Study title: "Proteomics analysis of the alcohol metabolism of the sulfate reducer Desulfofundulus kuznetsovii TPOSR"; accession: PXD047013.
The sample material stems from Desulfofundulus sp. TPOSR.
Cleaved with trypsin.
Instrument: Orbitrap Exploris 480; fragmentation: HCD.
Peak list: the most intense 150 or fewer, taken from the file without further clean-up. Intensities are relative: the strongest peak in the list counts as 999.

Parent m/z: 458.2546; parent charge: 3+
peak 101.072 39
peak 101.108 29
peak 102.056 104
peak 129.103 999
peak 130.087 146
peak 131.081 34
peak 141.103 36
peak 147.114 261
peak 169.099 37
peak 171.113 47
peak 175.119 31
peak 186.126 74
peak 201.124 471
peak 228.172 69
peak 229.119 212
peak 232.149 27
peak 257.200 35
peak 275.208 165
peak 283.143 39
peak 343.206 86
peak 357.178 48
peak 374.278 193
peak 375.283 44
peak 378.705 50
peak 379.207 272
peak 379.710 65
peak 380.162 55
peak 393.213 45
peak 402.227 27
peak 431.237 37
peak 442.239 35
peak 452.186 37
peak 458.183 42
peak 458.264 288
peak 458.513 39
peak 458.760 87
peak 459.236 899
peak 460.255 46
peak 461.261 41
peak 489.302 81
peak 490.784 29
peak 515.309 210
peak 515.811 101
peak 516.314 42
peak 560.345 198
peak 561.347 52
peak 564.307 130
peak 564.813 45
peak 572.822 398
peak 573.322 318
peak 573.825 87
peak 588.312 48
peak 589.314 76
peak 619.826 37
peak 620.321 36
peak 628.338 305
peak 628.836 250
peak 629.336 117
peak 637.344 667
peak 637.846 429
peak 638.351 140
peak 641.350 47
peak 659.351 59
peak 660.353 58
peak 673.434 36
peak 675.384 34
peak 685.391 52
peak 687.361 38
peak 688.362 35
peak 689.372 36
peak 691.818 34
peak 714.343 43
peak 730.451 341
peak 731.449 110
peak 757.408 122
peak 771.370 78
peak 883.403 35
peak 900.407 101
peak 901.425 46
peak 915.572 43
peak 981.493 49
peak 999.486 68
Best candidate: VEDNGKGIADVKK
Estimated probability: 0.99
Precursor mass error: +4.5 ppm | Matched intensity: 67% | Bond coverage: 11 of 12 | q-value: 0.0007 | Observed mass: 1371.742 Da
Ion assignments:
y1	147.114
y2	275.208
y3	374.278
y4	489.302
y5	560.345
y6	673.434
y7	730.451
y9	915.572
y10^2+	515.309
y11^2+	572.822
y12^2+	637.344
b2	229.119
b10	999.486
y1-H2O	129.103
y1-NH3	130.087
y2-H2O	257.200
y11-NH3^2+	564.307
y12-H2O^2+	628.338
a2	201.124
internal GI	171.113
internal GK	186.126
internal VK	228.172
internal GIAD	357.178
imm. K	101.108
imm. E	102.056
y3 13C	375.283
y10^2+ 13C	515.811
y10^2+ 13C2	516.314
y5 13C	561.347
y11-NH3^2+ 13C	564.813
y11^2+ 13C	573.322
y11^2+ 13C2	573.825
y12-H2O^2+ 13C	628.836
y12-H2O^2+ 13C2	629.336
y12^2+ 13C	637.846
y12^2+ 13C2	638.351
y7 13C	731.449